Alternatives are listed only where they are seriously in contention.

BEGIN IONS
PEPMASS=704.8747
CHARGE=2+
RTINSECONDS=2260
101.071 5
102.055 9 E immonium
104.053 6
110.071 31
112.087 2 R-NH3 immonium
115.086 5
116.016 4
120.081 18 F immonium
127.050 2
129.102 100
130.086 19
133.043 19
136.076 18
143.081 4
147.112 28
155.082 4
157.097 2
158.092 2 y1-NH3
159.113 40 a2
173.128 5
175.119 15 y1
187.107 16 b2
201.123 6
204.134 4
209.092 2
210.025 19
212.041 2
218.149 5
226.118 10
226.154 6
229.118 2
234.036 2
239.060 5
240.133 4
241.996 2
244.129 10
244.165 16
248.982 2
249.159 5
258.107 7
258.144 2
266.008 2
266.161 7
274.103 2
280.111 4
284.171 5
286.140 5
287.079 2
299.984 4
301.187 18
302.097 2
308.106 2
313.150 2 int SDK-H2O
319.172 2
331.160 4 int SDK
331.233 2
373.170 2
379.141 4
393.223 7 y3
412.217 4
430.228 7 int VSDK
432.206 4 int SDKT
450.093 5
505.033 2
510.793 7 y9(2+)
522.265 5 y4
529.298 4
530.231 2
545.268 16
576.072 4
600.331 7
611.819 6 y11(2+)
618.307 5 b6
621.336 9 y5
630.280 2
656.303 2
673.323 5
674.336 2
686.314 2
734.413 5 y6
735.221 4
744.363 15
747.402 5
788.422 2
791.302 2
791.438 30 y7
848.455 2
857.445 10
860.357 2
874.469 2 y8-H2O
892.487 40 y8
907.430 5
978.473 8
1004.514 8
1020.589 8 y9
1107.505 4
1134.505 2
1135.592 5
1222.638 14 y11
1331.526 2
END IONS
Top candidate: SVSDKTGLVEFAR
Reliability: very strong
Mods: none
Elemental formula: C61H101N17O21
Bonds covered: 9 of 12
Protein: Bifunctional purine biosynthesis protein ATIC (ATIC, P31939)
Protein positions: 10-22
Species: Homo sapiens
Neutral mass: 1407.735 Da
Residues whose order the peaks leave open: S1-V2, S3-D4, F11-A12

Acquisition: Source organism: Homo sapiens. Conditions of this sample: clinical group: rheumatoid arthritis; material: CD4+ T cells; method: LC-MS/MS Q Exactive. How were the ions fragmented? By HCD.